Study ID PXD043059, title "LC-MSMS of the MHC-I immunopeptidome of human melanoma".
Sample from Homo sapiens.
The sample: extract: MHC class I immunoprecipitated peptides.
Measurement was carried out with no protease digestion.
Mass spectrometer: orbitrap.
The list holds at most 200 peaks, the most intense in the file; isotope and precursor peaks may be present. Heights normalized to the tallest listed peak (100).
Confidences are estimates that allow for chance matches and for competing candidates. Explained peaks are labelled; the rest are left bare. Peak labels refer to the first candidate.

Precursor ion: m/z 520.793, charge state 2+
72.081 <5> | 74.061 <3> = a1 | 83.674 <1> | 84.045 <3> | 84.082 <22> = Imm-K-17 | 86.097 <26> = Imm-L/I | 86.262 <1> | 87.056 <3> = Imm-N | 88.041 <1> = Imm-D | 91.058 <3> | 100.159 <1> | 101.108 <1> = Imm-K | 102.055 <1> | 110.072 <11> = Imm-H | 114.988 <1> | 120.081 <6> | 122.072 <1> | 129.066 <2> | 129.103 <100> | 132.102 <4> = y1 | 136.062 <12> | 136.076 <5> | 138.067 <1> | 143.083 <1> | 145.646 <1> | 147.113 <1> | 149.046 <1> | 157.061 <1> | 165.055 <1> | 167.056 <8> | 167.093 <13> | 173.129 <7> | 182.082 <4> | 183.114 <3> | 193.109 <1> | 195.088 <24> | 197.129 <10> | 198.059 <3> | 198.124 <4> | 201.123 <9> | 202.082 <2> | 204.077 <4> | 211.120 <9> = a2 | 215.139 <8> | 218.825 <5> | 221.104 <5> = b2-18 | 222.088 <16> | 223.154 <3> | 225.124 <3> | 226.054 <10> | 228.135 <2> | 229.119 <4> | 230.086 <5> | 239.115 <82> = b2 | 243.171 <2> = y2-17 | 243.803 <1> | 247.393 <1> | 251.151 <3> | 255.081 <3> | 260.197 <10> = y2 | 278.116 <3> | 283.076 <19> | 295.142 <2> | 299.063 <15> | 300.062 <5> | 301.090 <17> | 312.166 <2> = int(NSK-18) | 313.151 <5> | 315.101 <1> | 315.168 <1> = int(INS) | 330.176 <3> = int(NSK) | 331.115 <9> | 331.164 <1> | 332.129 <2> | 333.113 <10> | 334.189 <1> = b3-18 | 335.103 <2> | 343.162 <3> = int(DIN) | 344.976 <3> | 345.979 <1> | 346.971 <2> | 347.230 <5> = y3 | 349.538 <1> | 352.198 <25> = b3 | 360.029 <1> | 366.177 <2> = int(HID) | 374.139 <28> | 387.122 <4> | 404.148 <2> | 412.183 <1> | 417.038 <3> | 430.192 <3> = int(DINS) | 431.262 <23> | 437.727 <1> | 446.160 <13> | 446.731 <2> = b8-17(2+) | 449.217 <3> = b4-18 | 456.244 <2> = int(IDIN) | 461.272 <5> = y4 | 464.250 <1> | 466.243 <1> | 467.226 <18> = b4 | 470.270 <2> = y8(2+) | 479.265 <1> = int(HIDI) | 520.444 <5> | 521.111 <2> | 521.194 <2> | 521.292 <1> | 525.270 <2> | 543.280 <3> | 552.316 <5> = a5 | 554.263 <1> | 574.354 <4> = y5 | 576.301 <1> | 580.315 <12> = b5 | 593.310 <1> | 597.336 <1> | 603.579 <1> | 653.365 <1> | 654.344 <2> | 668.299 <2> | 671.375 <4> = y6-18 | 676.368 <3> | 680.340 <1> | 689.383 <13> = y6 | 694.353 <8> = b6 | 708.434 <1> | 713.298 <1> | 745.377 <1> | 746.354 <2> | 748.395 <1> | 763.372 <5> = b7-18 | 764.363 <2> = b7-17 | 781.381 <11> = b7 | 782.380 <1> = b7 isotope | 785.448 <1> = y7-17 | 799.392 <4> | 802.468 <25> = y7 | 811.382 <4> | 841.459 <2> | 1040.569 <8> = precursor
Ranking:
1) THIDINSKI (99%)
Calculated monoisotopic mass: 1039.5662 Da
Share of listed intensity explained: 40%
Backbone bonds with an ion: 8 of 8
Protein match: Erbin (ERBIN, Q96RT1)
Location: 687-695
Observed mass: 1039.571 Da
Order not shown by the fragments: none